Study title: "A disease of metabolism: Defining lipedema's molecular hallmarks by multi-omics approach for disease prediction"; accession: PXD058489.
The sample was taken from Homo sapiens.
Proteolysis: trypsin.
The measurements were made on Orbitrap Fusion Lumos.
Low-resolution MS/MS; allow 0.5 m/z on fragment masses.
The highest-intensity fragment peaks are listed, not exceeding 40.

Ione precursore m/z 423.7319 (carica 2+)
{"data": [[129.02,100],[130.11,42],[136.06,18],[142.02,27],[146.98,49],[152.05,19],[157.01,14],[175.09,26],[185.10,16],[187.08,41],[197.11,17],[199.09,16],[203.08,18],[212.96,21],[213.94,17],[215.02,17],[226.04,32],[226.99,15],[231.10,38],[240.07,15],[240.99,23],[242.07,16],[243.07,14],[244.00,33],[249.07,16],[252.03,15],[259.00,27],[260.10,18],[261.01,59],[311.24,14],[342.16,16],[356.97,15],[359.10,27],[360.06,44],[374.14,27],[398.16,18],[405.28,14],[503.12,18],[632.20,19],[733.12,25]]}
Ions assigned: none
Ranked matches: unknown